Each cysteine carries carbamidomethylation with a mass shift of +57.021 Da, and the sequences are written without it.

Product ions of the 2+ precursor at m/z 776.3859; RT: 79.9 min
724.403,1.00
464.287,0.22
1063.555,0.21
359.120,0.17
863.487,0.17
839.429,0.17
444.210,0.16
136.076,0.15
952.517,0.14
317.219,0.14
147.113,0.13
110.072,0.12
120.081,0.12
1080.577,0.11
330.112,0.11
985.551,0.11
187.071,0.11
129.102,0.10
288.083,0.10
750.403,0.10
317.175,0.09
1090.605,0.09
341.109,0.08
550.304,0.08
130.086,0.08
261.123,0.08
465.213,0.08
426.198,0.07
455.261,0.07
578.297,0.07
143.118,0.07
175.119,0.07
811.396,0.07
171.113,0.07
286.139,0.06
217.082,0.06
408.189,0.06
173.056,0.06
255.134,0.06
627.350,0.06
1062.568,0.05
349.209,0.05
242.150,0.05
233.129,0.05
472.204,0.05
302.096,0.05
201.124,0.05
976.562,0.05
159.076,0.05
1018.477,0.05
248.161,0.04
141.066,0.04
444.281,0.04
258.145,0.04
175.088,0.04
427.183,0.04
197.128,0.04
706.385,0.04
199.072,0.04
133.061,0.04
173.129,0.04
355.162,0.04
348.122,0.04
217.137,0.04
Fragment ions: y6 724.40 | y4 464.29 | y9-NH3 1063.56 | b4 359.12 | y7 839.43 | a5 444.21 | immonium Y 136.08 | y8 952.52 | y3 317.22 | y1 147.11 | immonium F 120.08 | y9 1080.58 | b2 187.07 | y1-H2O 129.10 | internal DDG 288.08 | b4-H2O 341.11 | y1-NH3 130.09 | internal PY 261.12 | internal PYFG 465.21 | internal PYFGL 578.30 | internal GI-CO 143.12 | internal GI 171.11 | internal DGI 286.14 | internal PYF 408.19 | internal DG 173.06 | y5 627.35 | y9-H2O 1062.57 | internal IQ 242.15 | internal PY-CO 233.13 | b5 472.20 | b3 302.10 | a2 159.08
Interpretation: ADDGIQLDPYFGLK [99%]
Chemical formula: C71H106N16O23
Theoretical neutral mass: 1550.7617 Da
Error: -2.9 ppm
Intensity explained: 67%
Cleavages seen: 11 of 13
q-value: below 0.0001
Order not fixed by the main ion series: A1-D2, G12-L13
Another precursor seems to contribute: DTMLNIINSSITTK (2+, m/z 775.91): b2 217.08 | y2 248.16 | b3 348.12 | y3 349.21 | y7 750.40 | y8 863.49 | y9 976.56 | y10 1090.61

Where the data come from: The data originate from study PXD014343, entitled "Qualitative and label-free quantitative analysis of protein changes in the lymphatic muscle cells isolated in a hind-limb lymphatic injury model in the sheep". The sample comes from Ovis aries. In a sheep model of lymphatic injury, one of two parallel hind-limb lymphatic collecting vessels was ligated while the contralateral limb served as internal control. Lymphatic muscle cells were grown out from remodeled and control vessels, pooled by leg of origin across three sheep, and compared by label-free bottom-up proteomics to assess mitochondrial dysfunction and oxidative stress. Recorded for this sample: material: primary lymphatic muscle cells (cultured); medium: DMEM high glucose with 10% fetal bovine serum; pooling: cells pooled from three sheep by leg of origin. Digest: trypsin. Run on Q Exactive.